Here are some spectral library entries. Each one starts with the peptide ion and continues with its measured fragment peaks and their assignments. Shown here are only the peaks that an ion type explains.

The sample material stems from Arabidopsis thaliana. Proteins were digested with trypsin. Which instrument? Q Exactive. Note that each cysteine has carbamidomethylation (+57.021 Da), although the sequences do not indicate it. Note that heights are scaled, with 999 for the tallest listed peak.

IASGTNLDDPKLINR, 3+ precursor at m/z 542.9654
pic 370.748 / 291 "y6++";
pic 402.247 / 127 "y3";
pic 456.208 / 83 "internal-DDPK";
pic 515.331 / 177 "y4";
pic 643.431 / 112 "y5";
pic 678.377 / 105 "y12++";
pic 721.881 / 549 "y13++";
pic 740.477 / 999 "y6";
pic 757.410 / 268 "y14++";
pic 855.512 / 164 "y7";
pic 970.534 / 386 "y8"
Conf.: 99%

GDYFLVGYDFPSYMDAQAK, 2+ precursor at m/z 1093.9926
pic 417.243 / 62 "y4";
pic 424.224 / 53 "internal-YFL";
pic 455.196 / 46 "a4";
pic 483.188 / 80 "b4";
pic 532.280 / 62 "y5";
pic 568.280 / 54 "a5";
pic 596.268 / 78 "b5";
pic 663.317 / 45 "y6";
pic 1010.463 / 341 "y9";
pic 1157.536 / 155 "y10";
pic 1272.569 / 212 "y11";
pic 1492.649 / 999 "y13";
pic 1591.712 / 369 "y14"
Conf.: 99%

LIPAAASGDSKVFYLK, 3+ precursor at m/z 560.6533
pic 311.173 / 244 "internal-PAAA";
pic 423.263 / 232 "y3";
pic 442.772 / 378 "y7++";
pic 572.307 / 305 "y10++";
pic 607.826 / 417 "y11++";
pic 643.344 / 999 "y12++";
pic 669.399 / 480 "y5";
pic 678.866 / 939 "y13++";
pic 727.396 / 699 "y14++";
pic 1056.578 / 214 "y9";
pic 1143.608 / 895 "y10"
Conf.: 99%

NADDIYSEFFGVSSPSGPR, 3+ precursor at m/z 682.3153
pic 416.148 / 108 "b4";
pic 496.247 / 76 "y5-NH3";
pic 501.235 / 35 "a5";
pic 513.284 / 296 "y5";
pic 529.226 / 92 "b5";
pic 600.314 / 275 "y6";
pic 669.334 / 23 "y7-H2O";
pic 675.271 / 38 "b6-NH3";
pic 687.343 / 999 "y7";
pic 692.290 / 59 "b6";
pic 761.301 / 25 "b7-H2O";
pic 786.418 / 182 "y8";
pic 843.434 / 941 "y9";
pic 890.347 / 91 "b8-H2O";
pic 908.371 / 92 "b8";
pic 990.502 / 353 "y10";
pic 1055.435 / 74 "b9";
pic 1137.567 / 123 "y11"
Conf.: 99%

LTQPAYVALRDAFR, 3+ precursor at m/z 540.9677
pic 393.229 / 65 "y3";
pic 474.277 / 55 "y8++";
pic 555.808 / 80 "y9++";
pic 591.328 / 132 "y10++";
pic 631.344 / 19 "y11-NH3++";
pic 639.854 / 999 "y11++";
pic 695.366 / 171 "y12-NH3++";
pic 703.880 / 179 "y12++";
pic 754.406 / 146 "y13++";
pic 831.447 / 30 "y7-NH3";
pic 930.514 / 22 "y8-NH3"
Conf.: 99%